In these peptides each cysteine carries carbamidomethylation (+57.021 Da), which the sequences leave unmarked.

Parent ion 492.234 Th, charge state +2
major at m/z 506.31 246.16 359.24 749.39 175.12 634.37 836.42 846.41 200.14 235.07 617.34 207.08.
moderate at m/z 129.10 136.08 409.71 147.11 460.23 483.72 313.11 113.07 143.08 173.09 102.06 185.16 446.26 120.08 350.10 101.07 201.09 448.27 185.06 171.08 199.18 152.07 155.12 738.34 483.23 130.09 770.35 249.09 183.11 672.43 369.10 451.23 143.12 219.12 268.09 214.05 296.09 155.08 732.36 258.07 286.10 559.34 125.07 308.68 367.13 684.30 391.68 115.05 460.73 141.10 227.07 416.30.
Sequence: M[Oxidation]SDQFIAR - high, 99%
PTMs: oxidation on M1
Elemental formula: C41H66N12O14S
Matched intensity: 56%
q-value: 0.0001
Source protein: NAD(P)-binding domain-containing protein (AXG93_3437s1150, A0A176W1I1)
Fragment assignments:
y4	506.31
y2	246.16
y3	359.24
y6	749.39
y1	175.12
y5	634.37
y7	836.42
b2	235.07
y5-NH3	617.34
a2	207.08
y7-H2O(2+)	409.71
prec-CH4SO(2+)	460.23
prec-NH3(2+)	483.72
Imm-F	120.08
b3	350.10
Imm-Q	101.07
b2-CH4SO	171.08
prec-H2O(2+)	483.23
y6-NH3	732.36
b3-CH4SO	286.10

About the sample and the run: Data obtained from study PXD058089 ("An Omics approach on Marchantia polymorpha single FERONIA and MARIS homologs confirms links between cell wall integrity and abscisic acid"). Origin (species): Marchantia polymorpha. Sample details: run type: fraction series; material: thallus with rhizoids; pooled conditions: Tak-1, Tak-2, Mpfer-1, Mpmri-1; extract: strong cation exchange fractionation; fraction: SCX fraction 6. Digestion protease: trypsin. Which instrument and fragmentation? Q Exactive Plus and HCD.